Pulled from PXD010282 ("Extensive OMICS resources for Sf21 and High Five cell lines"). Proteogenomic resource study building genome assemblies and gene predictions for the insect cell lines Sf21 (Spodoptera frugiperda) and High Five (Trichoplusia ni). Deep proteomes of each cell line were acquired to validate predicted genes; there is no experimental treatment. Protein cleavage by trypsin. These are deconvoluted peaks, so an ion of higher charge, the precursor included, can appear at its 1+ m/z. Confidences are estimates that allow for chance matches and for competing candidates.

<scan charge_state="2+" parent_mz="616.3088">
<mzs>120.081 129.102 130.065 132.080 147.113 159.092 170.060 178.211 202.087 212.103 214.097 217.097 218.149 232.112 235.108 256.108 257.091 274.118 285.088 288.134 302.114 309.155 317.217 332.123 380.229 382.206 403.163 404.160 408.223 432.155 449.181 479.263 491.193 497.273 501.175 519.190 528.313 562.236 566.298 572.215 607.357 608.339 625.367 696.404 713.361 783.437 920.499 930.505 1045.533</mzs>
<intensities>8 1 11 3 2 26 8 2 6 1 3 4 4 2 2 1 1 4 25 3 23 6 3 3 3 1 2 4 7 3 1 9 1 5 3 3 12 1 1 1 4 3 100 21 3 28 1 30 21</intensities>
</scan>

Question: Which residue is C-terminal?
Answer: Lysine, written K.

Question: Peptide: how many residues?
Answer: The peptide is 11 residues long.

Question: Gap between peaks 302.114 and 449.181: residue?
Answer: The spacing of 147.067 matches phenylalanine (F), whose residue mass is 147.068.

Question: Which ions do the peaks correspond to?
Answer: 625.367 is y6, 930.505 is y9, 783.437 is y8, 159.092 is imm W, 302.114 is b2, 1045.533 is y10, 696.404 is y7, 528.313 is y5, 479.263 is internal-PPNVA, 120.081 is imm F, 408.223 is internal-PPNV, 309.155 is internal-PPN, 218.149 is y2, 274.118 is a2, 217.097 is internal-FS-H2O, 608.339 is y6-NH3, 317.217 is y3, 235.108 is internal-FS, 147.113 is y1, 129.102 is y1-H2O, 449.181 is b3, 212.103 is internal-PN, 382.206 is internal-PNVA

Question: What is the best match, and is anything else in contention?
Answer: WDFSAPPNVAK 99%

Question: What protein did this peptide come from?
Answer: Uncharacterized protein LOC118278751 (LOC118278751, A0A9R0E6P8, Spodoptera frugiperda), residues 111 to 121 (not unique: other genes encoding it, 2).

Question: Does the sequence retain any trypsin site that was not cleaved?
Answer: None present.

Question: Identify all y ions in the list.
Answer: y1, y2, y3, y5, y6, y7, y8, y9 and y10.